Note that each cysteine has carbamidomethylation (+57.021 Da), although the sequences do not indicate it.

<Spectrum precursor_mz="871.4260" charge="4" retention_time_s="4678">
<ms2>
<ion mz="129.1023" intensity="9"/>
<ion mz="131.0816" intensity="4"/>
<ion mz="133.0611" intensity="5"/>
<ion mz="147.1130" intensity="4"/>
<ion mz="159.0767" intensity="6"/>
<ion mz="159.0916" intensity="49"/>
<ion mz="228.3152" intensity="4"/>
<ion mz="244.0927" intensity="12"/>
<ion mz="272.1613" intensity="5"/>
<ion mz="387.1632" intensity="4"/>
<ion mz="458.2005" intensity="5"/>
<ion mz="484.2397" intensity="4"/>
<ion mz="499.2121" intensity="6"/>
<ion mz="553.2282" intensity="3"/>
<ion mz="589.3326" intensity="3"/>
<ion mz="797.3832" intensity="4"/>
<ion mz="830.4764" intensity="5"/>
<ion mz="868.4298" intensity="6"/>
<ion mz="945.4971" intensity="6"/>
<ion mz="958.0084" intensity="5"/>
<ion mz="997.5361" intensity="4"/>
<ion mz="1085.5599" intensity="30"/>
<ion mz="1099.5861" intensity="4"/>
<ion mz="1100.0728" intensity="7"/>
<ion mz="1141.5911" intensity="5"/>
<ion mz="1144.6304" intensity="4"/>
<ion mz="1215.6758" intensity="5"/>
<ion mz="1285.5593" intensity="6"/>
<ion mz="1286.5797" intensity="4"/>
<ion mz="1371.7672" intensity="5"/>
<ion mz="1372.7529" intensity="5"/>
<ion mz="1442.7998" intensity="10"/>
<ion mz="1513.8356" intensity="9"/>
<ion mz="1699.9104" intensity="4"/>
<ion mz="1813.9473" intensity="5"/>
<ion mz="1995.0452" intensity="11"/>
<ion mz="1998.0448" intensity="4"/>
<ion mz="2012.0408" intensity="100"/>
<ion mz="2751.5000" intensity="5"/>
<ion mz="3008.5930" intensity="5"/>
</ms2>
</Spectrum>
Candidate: SALTEYYASNNAWPTDNAAAGVAAKDQITGNAVK
Match confidence: fairly confident
Chemical formula: C151H232N42O53
Theoretical neutral mass: 3481.6750 Da
Mass error: -0.0 ppm
Backbone bonds with an ion: 15 of 33
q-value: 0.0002
Protein match: PilA1 (pilA1, B6SE73)
Location: 52-85
Taxon: Kingella kingae
Measured neutral mass: 3481.675 Da
Order not fixed by the main ion series: S1-A2, T4-A12, D16-A18, G21-V22, A24-K25, Q27-I28, T29-V33
Identified fragments: 2012.0408 is y(21), 159.0916 is imm. W, 244.0927 is DQ internal, 1442.7998 is y(15), 129.1023 is y(1)-H2O, 1513.8356 is y(16), 1285.5593 is b(12), 159.0767 is b(2), 945.4971 is y(9), 499.2121 is PTDNA internal, 830.4764 is y(8), 1215.6758 is y(12), 1371.7672 is y(14), 272.1613 is b(3), 1813.9473 is y(19), 958.0084 is y(20)++, 484.2397 is b(5)-H2O, 1144.6304 is y(11), 131.0816 is a(2), 147.1130 is y(1), 387.1632 is ASNN internal, 589.3326 is y(6)

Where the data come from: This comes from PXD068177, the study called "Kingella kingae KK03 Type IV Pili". Sample source (organism): Kingella kingae PYKK081. Recorded for this sample: strain: KK03; genotype: wild type; material: purified type IV pili; medium: chocolate agar. Proteins were subjected to digestion with trypsin. Instrument for these spectra: Orbitrap Exploris 480.